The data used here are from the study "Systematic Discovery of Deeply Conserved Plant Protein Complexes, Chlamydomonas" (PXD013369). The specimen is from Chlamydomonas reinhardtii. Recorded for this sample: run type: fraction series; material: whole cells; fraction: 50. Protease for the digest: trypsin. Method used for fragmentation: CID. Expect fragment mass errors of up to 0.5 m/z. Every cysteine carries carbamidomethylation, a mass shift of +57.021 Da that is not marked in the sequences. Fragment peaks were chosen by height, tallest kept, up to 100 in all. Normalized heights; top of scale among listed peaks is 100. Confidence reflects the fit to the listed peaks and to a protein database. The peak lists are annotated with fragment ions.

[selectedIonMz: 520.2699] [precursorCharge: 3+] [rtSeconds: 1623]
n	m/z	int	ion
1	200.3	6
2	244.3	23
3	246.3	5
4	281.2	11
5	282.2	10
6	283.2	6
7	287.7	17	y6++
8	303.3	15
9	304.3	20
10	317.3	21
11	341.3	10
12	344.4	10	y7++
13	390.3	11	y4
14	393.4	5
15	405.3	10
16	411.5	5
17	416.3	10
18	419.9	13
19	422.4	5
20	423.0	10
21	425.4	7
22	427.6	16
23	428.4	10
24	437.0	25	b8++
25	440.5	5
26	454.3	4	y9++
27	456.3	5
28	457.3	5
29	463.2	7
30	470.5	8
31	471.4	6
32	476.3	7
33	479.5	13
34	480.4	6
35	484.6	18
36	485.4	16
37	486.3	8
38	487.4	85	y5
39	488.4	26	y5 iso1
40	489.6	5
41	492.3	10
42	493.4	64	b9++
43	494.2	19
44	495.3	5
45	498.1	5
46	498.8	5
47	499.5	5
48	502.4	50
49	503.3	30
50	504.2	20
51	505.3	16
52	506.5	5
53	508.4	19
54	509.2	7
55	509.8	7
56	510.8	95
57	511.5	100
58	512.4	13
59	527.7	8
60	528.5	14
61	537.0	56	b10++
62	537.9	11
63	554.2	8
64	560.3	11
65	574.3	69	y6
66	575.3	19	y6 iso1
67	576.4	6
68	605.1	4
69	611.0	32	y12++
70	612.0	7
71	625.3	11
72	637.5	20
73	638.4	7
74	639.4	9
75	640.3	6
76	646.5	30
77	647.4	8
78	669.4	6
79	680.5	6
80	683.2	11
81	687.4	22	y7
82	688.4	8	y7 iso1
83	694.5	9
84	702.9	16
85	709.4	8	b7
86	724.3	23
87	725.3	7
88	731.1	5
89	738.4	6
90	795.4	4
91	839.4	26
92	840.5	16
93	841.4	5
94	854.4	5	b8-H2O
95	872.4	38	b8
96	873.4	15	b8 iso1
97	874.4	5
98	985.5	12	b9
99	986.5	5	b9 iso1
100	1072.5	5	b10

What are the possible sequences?
SHLINSGYISPGASR (secure)